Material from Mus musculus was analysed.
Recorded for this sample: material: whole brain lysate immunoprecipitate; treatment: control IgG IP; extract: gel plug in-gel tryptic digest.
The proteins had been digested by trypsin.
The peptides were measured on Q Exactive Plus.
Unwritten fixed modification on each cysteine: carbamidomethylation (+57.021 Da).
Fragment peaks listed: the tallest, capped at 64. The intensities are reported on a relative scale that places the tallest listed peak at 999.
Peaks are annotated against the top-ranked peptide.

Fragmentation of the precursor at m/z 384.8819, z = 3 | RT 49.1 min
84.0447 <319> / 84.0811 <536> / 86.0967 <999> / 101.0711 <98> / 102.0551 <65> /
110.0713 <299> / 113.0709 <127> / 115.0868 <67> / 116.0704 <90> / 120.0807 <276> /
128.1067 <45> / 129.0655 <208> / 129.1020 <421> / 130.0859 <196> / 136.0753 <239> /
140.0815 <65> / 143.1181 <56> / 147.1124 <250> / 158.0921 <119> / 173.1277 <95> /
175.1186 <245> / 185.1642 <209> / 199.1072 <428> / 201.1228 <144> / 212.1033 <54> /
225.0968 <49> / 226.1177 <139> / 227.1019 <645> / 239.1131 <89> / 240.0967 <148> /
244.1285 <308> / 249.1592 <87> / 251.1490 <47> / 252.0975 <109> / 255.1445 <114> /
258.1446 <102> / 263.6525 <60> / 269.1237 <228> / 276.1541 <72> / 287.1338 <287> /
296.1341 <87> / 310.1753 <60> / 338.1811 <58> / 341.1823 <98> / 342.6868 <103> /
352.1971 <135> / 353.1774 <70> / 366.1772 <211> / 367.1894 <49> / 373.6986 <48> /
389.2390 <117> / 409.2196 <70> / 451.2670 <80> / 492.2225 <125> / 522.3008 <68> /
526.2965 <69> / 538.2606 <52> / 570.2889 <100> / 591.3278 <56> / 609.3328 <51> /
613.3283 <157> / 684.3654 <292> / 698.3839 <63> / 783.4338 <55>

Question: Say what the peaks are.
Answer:
147.1124 → y1
276.1541 → y2
389.2390 → y3
526.2965 → y4
263.6525 → y4^2+
613.3283 → y5
684.3654 → y6
342.6868 → y6^2+
783.4338 → y7
129.1020 → y1-18
130.0859 → y1-17
258.1446 → y2-18
239.1131 → b2-18
240.0967 → b2-17
352.1971 → b3-18
353.1774 → b3-17
451.2670 → b4-18
522.3008 → b5-18
609.3328 → b6-18
373.6986 → b7-18^2+
101.0711 → a1
296.1341 → ASH internal
338.1811 → SHL internal
409.2196 → ASHL internal
84.0447 → imm. E-18
84.0811 → imm. K-17
86.0967 → imm. L/I
102.0551 → imm. E
110.0713 → imm. H

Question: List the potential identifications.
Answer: QQLVASHLEK (confidence 90%)

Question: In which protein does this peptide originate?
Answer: Dynactin subunit 2 (Dctn2, Q99KJ8), residues 147 to 156.